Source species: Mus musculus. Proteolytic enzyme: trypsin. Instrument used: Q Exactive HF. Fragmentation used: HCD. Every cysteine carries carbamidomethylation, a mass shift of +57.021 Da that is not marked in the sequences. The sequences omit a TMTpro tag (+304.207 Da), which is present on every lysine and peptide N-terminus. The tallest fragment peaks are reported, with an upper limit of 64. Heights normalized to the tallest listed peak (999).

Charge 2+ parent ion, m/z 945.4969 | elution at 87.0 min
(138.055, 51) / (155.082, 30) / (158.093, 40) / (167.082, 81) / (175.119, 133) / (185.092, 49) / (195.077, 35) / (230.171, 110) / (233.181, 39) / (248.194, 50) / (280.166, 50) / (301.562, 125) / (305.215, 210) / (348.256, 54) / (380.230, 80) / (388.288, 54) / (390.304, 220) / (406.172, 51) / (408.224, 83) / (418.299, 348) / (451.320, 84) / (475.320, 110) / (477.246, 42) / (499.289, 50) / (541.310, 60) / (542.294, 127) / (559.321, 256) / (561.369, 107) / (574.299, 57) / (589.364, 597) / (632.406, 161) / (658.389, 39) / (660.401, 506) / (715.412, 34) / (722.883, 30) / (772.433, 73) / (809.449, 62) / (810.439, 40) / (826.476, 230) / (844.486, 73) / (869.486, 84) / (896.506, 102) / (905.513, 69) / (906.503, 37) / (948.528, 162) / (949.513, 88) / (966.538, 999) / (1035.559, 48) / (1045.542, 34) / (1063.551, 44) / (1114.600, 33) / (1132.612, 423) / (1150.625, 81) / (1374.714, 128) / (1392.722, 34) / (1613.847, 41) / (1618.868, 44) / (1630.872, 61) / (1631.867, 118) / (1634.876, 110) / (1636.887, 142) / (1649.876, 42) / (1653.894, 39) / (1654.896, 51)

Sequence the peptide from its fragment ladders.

The precursor's neutral mass is 1888.979 Da, given m/z 945.4969 and charge 2+.

The y series goes from the C-terminus, and its starting value is water plus a proton (19.018):
y1 175.119: +156.101 = R
y? 559.321: +384.202 = a gap that this step does not resolve
y? 658.389: +99.068 = V
y? 715.412: +57.023 = G
y? 772.433: +57.021 = G
y? 869.486: +97.053 = P
y? 966.538: +97.052 = P
Gap between the last y ion and the whole peptide (MH+): 923.45 = a gap that this step does not resolve

The b series goes from the N-terminus, and its starting value is a proton (1.007):
b1 418.299: +417.292 = L/I with the terminal +304.21
b2 475.320: +57.021 = G
b3 589.364: +114.044 = N
b4 660.401: +71.037 = A

b 660.401 plus y 966.538 differs from the neutral mass plus two protons by 264.05 = a gap that this step does not resolve

Putting the steps together: LGNA(264.05 Da)PPGGV(384.202 Da)R. This is not a full sequence. Read L as L or I.

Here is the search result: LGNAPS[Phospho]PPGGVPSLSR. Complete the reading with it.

The gap of 264.05 is PS[Phospho], calculated 264.051.
The gap of 384.202 is PSLS, calculated 384.201.
Calculated mass 1888.973 Da; observed 1888.979 Da.

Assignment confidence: near certain
Peak annotations: 966.54 is y10, 589.36 is b3, 660.40 is b4, 1132.61 is y12-H3PO4, 418.30 is b1, 559.32 is y5, 826.48 is b6-H3PO4, 390.30 is a1, 305.22 is intact tag, 948.53 is y10-H2O, 632.41 is a4, 175.12 is y1, 1374.71 is y15-H3PO4, 542.29 is y5-NH3, 475.32 is b2, 561.37 is a3, 896.51 is precursor-H3PO4 2+, 949.51 is y10-NH3, 869.49 is y9, 408.22 is int(PPGGV), 167.08 is int(PS-H2O), 772.43 is y8, 541.31 is y5-H2O, 185.09 is int(PS), 1035.56 is y11-H3PO4, 158.09 is y1-NH3, 658.39 is y6, 715.41 is y7, 155.08 is int(PG)